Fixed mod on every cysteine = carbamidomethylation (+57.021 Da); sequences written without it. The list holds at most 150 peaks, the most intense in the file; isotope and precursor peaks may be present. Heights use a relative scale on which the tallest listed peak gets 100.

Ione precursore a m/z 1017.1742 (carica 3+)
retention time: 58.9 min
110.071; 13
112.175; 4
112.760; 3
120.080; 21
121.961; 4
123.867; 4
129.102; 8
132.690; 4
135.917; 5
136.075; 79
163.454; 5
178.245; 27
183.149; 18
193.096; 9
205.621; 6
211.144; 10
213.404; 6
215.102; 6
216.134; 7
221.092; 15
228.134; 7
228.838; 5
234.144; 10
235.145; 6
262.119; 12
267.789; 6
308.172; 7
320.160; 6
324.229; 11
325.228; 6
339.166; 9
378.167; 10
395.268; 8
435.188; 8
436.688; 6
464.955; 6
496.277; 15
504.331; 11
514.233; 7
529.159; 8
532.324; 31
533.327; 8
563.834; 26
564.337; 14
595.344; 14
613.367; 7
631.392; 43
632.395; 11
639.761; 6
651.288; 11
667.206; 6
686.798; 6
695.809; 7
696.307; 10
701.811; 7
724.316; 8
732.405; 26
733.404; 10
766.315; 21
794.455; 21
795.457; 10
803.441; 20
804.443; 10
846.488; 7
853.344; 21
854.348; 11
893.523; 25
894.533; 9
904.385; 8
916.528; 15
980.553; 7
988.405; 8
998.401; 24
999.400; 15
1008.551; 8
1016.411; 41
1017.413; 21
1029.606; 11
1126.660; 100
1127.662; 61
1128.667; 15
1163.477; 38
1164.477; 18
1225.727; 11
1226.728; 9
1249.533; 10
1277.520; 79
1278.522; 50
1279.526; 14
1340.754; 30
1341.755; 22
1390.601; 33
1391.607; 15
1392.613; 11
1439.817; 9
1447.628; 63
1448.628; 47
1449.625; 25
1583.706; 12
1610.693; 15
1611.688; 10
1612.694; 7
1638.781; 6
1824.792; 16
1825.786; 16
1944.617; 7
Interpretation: unassigned
Precursor neutral mass: 3048.501 Da

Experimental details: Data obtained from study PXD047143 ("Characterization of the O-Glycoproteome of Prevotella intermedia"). Sample from Prevotella intermedia ATCC 25611 = DSM 20706. Experimental condition: strain: ATCC 25611. Digestion protease: trypsin. These spectra were measured on Orbitrap Fusion Lumos.